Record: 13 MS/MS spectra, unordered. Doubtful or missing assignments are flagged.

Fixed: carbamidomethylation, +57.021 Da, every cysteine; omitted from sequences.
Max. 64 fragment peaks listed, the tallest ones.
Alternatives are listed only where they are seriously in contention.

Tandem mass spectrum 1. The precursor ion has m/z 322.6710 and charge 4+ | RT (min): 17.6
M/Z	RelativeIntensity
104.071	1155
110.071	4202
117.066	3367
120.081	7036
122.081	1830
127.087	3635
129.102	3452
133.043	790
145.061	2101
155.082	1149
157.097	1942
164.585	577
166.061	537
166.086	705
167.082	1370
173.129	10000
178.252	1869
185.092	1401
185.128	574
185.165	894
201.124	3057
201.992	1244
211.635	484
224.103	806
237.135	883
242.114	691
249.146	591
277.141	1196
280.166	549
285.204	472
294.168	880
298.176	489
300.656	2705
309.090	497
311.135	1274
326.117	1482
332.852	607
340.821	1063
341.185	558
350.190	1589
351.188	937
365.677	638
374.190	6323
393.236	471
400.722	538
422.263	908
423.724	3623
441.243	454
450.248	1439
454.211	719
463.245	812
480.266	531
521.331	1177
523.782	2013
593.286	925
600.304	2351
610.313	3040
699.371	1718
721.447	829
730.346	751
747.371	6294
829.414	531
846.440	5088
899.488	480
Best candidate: SGPSIVHRKCF (confident)
Fragment matches: 166.086 y1 +F, 326.117 y2 +C, 454.211 y3 +K, 610.313 y4 +R, 747.371 y5 +H, 374.190 y5++, 846.440 y6 +V, 423.724 y6++, 480.266 y7++ +I, 523.782 y8++ +S, 145.061 b2 +SG, 242.114 b3 +P, 593.286 y4-NH3, 730.346 y5-NH3, 365.677 y5-NH3++, 829.414 y6-NH3, 224.103 b3-H2O, 311.135 b4-H2O, 117.066 a2, 127.087 internal GP-CO, 155.082 internal GP, 157.097 internal PS-CO, 167.082 internal PS-H2O, 173.129 internal SI-CO, 185.092 internal PS, 201.124 internal SI, 237.135 internal VH, 280.166 internal PSI-H2O, 285.204 internal RK, 294.168 internal HR, 298.176 internal PSI, 393.236 internal VHR, 422.263 internal HRK, 521.331 internal VHRK, 110.071 immonium H, 120.081 immonium F, 133.043 immonium C(cam)

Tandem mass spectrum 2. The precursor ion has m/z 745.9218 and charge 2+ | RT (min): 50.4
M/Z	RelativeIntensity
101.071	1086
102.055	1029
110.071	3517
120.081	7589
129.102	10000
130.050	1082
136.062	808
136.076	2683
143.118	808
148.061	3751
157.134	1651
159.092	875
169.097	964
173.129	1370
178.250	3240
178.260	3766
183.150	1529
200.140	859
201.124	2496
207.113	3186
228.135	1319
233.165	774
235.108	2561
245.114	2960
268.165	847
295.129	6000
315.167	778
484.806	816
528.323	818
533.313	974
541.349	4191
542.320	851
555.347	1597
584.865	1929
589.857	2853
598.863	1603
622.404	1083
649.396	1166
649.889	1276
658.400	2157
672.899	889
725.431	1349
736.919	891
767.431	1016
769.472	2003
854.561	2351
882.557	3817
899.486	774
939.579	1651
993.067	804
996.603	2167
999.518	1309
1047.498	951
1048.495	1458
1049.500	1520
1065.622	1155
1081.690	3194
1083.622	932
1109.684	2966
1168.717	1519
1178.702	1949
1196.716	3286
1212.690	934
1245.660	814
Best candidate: [Gln->pyro-Glu]-QLRKLFIGGLSFE (confident)
Fragment matches: 148.061 y1 +E, 295.129 y2 +F, 622.404 b5, 769.472 b6 +F, 882.557 b7 +I, 939.579 b8 +G, 996.603 b9 +G, 1109.684 b10 +L, 555.347 b10++, 1196.716 b11 +S, 598.863 b11++, 130.050 y1-H2O, 207.113 b2-H2O, 1178.702 b11-H2O, 589.857 b11-H2O++, 854.561 a7, 1081.690 a10, 1168.717 a11, 736.919 precursor-H2O++, 228.135 internal IGG, 315.167 internal GGLS, 101.071 immonium Q, 102.055 immonium E, 120.081 immonium F

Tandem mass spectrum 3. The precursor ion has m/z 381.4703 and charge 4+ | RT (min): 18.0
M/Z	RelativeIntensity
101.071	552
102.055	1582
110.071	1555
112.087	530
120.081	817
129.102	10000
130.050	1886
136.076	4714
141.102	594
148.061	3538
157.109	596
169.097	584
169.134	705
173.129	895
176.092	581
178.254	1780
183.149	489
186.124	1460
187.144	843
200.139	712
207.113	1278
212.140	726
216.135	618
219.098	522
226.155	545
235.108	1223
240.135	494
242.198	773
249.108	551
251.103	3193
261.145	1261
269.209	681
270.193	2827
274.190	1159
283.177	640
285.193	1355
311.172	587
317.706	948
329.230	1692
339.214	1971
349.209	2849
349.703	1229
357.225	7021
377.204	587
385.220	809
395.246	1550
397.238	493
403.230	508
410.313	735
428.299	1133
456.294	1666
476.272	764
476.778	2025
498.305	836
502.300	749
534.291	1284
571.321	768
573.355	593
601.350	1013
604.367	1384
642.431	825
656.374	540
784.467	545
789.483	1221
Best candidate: RLSVDYGKKSKLE (confident)
Fragment matches: 148.061 y1 +E, 261.145 y2 +L, 476.272 y4 +SK, 604.367 y5 +K, 789.483 y7 +GK, 395.246 y7++, 476.778 y8++ +Y, 534.291 y9++ +D, 270.193 b2 +RL, 357.225 b3 +S, 456.294 b4 +V, 571.321 b5 +D, 130.050 y1-H2O, 339.214 b3-H2O, 242.198 a2, 329.230 a3, 428.299 a4, 186.124 internal GK, 216.135 internal KS, 102.055 immonium E, 112.087 immonium R-NH3, 136.076 immonium Y

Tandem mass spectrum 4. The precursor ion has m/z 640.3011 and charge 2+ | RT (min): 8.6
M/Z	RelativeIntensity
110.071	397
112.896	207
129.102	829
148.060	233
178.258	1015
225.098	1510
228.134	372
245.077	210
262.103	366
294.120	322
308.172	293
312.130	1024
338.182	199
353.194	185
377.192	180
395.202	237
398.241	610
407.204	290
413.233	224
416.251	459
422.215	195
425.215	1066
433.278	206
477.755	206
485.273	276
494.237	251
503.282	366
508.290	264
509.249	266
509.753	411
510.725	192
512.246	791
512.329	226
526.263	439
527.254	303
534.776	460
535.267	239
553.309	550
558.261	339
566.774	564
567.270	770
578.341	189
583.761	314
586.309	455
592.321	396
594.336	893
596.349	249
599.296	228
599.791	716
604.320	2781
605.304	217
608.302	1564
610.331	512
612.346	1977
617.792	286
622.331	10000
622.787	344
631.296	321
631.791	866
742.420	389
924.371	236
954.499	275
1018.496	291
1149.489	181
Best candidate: INKRTEM[Oxidation]ENE (fairly confident)
Fragment matches: 148.060 y1 +E, 262.103 y2 +N, 924.371 y7, 583.761 y9++ +NK, 228.134 b2 +IN, 512.329 b4 +KR, 742.420 b6 +TE, 1018.496 b8 +M[Oxidation]E, 509.753 b8++, 566.774 b9++ +N, 245.077 y2-NH3, 1149.489 y9-NH3, 596.349 b5-NH3, 954.499 b8-CH4SO, 558.261 b9-NH3++, 608.302 precursor-CH4SO++, 631.296 precursor-H2O++, 631.791 precursor-NH3++

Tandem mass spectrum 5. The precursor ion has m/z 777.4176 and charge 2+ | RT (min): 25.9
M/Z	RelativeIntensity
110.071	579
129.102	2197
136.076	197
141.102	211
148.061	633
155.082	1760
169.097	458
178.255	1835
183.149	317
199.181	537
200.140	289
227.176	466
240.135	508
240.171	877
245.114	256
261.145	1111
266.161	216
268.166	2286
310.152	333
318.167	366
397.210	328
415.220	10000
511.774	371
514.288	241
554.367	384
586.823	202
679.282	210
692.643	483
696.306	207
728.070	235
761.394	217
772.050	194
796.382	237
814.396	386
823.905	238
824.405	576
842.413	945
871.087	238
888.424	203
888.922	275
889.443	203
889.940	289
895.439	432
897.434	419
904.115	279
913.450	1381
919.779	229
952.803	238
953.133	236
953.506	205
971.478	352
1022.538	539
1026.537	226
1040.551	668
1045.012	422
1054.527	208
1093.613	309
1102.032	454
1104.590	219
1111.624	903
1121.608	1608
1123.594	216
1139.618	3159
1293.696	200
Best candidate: IIAKQGGGGGGGSVPGIE (fairly confident)
Fragment matches: 148.061 y1 +E, 261.145 y2 +I, 318.167 y3 +G, 415.220 y4 +P, 514.288 y5 +V, 227.176 b2 +II, 554.367 b5 +AKQ, 1040.551 b13, 1139.618 b14 +V, 1293.696 b16 +PG, 397.210 y4-H2O, 1022.538 b13-H2O, 511.774 b13-H2O++, 1121.608 b14-H2O, 199.181 a2, 1111.624 a14, 155.082 internal PG, 200.140 internal AK, 268.166 internal PGI

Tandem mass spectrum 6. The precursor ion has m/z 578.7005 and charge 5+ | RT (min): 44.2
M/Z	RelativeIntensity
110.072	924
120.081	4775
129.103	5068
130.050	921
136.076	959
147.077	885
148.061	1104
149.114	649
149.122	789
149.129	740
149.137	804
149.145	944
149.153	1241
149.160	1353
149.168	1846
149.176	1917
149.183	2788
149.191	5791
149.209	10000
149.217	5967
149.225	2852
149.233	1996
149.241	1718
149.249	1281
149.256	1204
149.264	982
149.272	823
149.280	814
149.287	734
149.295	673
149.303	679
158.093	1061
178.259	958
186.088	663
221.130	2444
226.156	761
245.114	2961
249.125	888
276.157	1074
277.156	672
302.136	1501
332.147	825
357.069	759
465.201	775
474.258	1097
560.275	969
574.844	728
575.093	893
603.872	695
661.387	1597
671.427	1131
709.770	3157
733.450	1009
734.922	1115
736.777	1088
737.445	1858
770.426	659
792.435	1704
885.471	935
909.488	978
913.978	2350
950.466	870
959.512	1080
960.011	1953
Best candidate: VKSTNGDTFLGGEDFDQALLRHIVKE (fairly confident)
Fragment matches: 148.061 y1 +E, 276.157 y2 +K, 603.872 y10++, 661.387 y11++ +D, 734.922 y12++ +F, 792.435 y13++ +D, 885.471 y15++ +GE, 913.978 y16++ +G, 950.466 b9, 130.050 y1-H2O, 110.072 immonium H, 120.081 immonium F

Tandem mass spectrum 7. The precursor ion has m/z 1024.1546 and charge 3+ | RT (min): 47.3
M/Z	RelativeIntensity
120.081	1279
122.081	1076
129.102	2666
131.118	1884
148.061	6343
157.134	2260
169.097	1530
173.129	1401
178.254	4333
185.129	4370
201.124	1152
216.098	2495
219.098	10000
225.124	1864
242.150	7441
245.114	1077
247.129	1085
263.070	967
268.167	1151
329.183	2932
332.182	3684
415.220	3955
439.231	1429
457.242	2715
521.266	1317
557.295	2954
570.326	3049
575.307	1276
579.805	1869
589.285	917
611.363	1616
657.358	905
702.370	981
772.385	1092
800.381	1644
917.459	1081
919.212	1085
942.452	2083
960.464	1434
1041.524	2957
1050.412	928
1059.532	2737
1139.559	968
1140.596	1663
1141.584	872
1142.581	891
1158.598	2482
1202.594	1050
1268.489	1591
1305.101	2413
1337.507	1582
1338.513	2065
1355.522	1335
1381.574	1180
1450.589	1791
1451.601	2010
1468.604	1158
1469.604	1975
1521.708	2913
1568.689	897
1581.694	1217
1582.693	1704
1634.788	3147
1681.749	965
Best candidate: LQSQISDTSVVLSMDNSRSLDM[Oxidation]DSIIAE (leaning); or LQSQISDTSVVLSM[Oxidation]DNSRSLDMDSIIAE (doubtful)
These differ only in where the modification sits.
Fragment matches (best match): 148.061 y1 +E, 219.098 y2 +A, 332.182 y3 +I, 242.150 b2 +LQ, 329.183 b3 +S, 457.242 b4 +Q, 570.326 b5 +I, 657.358 b6 +S, 772.385 b7 +D, 960.464 b9 +TS, 1059.532 b10 +V, 1158.598 b11 +V, 225.124 b2-NH3, 439.231 b4-H2O, 942.452 b9-H2O, 1041.524 b10-H2O, 1140.596 b11-H2O, 1141.584 b11-NH3, 1305.101 b24-NH3++, 157.134 internal IA-CO, 173.129 internal IS-CO, 185.129 internal IA, 201.124 internal IS, 216.098 internal QS, 263.070 internal DM[Oxidation], 1142.581 b11-NH3 iso1

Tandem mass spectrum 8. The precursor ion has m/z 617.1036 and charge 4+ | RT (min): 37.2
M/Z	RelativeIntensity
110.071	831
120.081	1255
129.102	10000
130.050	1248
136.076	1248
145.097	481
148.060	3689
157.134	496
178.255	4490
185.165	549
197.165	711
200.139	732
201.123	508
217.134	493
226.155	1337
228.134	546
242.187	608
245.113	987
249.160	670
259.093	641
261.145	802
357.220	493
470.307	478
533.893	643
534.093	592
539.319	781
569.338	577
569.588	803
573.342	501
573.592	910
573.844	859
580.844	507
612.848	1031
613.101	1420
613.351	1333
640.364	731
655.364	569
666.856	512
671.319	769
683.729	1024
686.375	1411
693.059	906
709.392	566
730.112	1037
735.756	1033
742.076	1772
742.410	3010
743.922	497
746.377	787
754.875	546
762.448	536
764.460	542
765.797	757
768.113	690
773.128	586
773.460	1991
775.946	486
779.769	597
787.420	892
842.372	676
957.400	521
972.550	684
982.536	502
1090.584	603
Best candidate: KLPRYYKNIGLGFKTPKEAIE (fairly confident)
Fragment matches: 148.060 y1 +E, 261.145 y2 +I, 686.375 y6, 787.420 y7 +T, 742.076 y19+++, 779.769 y20+++ +L, 242.187 b2 +KL, 775.946 b13++, 735.756 b19+++, 130.050 y1-H2O, 612.848 precursor-NH3++++, 228.134 internal GLG, 539.319 internal PKEAI, 120.081 immonium F, 136.076 immonium Y, 613.101 precursor-NH3++++ iso1, 613.351 precursor-NH3++++ iso2, 742.410 y19+++ iso1

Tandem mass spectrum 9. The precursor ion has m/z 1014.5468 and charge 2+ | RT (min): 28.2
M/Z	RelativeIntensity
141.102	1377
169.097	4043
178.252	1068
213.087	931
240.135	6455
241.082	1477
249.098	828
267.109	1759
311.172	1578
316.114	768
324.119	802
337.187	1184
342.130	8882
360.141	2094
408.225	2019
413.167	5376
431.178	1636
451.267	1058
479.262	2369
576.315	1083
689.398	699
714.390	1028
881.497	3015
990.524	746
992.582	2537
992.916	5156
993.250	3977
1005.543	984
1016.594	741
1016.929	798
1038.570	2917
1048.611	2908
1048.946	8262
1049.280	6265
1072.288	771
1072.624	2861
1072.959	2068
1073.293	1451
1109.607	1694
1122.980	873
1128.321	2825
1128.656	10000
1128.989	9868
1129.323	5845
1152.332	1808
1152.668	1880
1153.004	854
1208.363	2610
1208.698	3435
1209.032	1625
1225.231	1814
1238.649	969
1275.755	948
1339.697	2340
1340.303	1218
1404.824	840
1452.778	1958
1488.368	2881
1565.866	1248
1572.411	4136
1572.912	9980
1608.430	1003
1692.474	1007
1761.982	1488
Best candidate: EHPVLLTEAPLNPKANRE (fairly confident)
Fragment matches: 714.390 y6, 1038.570 y9 +PLN, 1109.607 y10 +A, 1238.649 y11 +E, 1339.697 y12 +T, 1452.778 y13 +L, 1565.866 y14 +L, 1761.982 y16 +PV, 881.497 y16++, 267.109 b2 +EH, 576.315 b5 +PVL, 689.398 b6 +L, 990.524 b9 +TEA, 249.098 b2-H2O, 1005.543 precursor-H2O++

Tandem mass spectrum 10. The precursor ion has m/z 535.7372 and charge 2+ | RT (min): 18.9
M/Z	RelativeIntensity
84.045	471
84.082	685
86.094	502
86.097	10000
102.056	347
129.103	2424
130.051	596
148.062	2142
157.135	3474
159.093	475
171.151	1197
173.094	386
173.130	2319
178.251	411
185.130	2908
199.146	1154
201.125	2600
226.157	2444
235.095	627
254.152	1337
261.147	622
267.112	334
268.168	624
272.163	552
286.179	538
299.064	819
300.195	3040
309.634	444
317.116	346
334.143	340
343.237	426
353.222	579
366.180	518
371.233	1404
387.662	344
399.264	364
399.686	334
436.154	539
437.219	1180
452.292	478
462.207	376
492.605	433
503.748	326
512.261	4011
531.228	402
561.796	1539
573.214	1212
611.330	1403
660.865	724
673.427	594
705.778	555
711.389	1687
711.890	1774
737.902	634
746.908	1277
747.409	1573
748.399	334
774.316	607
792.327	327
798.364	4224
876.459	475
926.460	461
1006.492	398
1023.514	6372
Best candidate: M[Oxidation]ATAASSSSLE (fairly confident)
Fragment matches: 148.062 y1 +E, 261.147 y2 +L, 462.207 b5, 130.051 y1-H2O, 531.228 b6-H2O, 792.327 b9-H2O, 84.045 immonium E-H2O, 86.097 immonium L/I, 102.056 immonium E

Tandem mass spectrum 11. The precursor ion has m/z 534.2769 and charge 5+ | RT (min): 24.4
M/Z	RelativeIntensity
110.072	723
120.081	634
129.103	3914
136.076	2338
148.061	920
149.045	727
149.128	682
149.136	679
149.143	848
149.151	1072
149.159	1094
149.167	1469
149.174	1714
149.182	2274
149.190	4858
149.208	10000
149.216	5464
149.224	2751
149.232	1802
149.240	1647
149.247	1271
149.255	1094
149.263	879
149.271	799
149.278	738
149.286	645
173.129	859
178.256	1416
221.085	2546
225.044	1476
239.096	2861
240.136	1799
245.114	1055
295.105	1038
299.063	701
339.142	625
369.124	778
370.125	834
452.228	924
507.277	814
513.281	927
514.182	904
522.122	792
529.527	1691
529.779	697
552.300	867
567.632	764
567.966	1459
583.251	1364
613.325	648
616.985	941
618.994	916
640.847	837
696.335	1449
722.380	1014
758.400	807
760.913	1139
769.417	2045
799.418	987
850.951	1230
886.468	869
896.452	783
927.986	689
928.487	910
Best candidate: EKPGDRGKLARASGNYATVISHNPE (fairly confident)
Fragment matches: 148.061 y1 +E, 245.114 y2 +P, 583.251 y5 +SHN, 696.335 y6 +I, 896.452 y8 +TV, 769.417 b15++, 513.281 b15+++, 850.951 b16++ +Y, 567.632 b16+++, 886.468 b17++ +A, 240.136 b2-H2O, 927.986 b18-H2O++, 928.487 b18-NH3++, 339.142 internal SHN, 452.228 internal ISHN, 110.072 immonium H, 136.076 immonium Y, 567.966 b16+++ iso1

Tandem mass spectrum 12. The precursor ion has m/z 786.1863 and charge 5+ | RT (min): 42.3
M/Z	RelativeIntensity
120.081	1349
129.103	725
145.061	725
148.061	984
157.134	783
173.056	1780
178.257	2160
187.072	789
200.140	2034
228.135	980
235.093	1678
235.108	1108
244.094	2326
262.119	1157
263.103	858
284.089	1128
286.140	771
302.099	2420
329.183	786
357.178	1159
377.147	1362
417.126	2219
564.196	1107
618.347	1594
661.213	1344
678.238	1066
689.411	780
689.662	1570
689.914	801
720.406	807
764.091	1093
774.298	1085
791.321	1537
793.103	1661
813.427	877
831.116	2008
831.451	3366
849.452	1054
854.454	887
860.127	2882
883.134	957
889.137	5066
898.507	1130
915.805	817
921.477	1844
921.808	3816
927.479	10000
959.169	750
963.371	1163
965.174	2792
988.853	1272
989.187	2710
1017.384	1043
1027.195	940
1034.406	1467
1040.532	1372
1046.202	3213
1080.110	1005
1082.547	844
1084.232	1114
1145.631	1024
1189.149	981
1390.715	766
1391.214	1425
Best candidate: DGEDFNLGDALDSSNSMQTIQKTTTRRIVDGKVVSE (confident)
Fragment matches: 148.061 y1 +E, 235.093 y2 +S, 618.347 y6, 1080.110 y19++, 720.406 y19+++, 1145.631 y20++ +M, 764.091 y20+++, 1189.149 y21++ +S, 793.103 y21+++, 831.116 y22+++ +N, 860.127 y23+++ +S, 889.137 y24+++ +S, 1390.715 y25++ +D, 927.479 y25+++, 965.174 y26+++ +L, 988.853 y27+++ +A, 1027.195 y28+++ +D, 1046.202 y29+++ +G, 173.056 b2 +DG, 302.099 b3 +E, 417.126 b4 +D, 564.196 b5 +F, 678.238 b6 +N, 791.321 b7 +L, 963.371 b9 +GD, 1034.406 b10 +A, 284.089 b3-H2O, 661.213 b6-NH3, 774.298 b7-NH3, 1017.384 b10-NH3, 145.061 a2, 187.072 internal GE, 200.140 internal NL-CO, 228.135 internal NL, 235.108 internal DF-CO, 244.094 internal GDA, 262.119 internal FN, 263.103 internal DF, 286.140 internal LGD, 357.178 internal LGDA, 377.147 internal DFN, 120.081 immonium F, 831.451 y22+++ iso1, 989.187 y27+++ iso1, 1391.214 y25++ iso1

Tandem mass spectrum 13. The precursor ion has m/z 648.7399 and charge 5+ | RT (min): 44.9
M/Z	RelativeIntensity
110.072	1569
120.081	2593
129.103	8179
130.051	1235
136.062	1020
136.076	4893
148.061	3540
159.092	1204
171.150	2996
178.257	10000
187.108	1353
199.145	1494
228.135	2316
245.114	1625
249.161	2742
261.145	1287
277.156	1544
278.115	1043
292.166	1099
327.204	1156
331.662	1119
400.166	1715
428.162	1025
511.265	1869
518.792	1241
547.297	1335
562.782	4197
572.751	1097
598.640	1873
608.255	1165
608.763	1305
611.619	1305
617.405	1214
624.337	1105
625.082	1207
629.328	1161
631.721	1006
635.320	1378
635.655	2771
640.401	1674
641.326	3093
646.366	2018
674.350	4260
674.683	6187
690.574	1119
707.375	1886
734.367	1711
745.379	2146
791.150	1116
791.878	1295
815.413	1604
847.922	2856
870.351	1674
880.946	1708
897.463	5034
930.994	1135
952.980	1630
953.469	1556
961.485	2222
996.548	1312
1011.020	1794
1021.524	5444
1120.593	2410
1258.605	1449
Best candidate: LYKVIDSSDVVVQVLDARDPMGTRSPHIE (fairly confident)
Fragment matches: 148.061 y1 +E, 261.145 y2 +I, 562.782 y10++, 847.922 y15++, 897.463 y16++ +V, 598.640 y16+++, 961.485 y17++ +Q, 641.326 y17+++, 1011.020 y18++ +V, 674.350 y18+++, 707.375 y19+++ +V, 277.156 b2 +LY, 617.405 b5 +KVI, 1021.524 b9, 511.265 b9++, 1120.593 b10 +V, 130.051 y1-H2O, 952.980 y17-NH3++, 249.161 a2, 171.150 internal VV-CO, 199.145 internal VV, 228.135 internal VQ, 292.166 internal YK, 327.204 internal VVQ, 110.072 immonium H, 136.076 immonium Y, 674.683 y18+++ iso1

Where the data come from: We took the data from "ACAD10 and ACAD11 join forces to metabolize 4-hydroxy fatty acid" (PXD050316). The sample analysed here came from Homo sapiens. The study examines how ACAD10 and ACAD11 metabolize 4-hydroxy fatty acids and how ACAD10 is internally cleaved during maturation. This dataset contains proteomic analysis of HA-tagged ACAD10 pulled down from HepG2 cells, used to map the internal cleavage site of ACAD10 by searching with trypsin or GluC (semi-specific) digestion settings. Conditions of this sample: material: cell lysate affinity pull-down; extract: anti-HA pull-down. Proteolysis was carried out with Glu-C. Instrument = Orbitrap Fusion Lumos; fragmentation = HCD.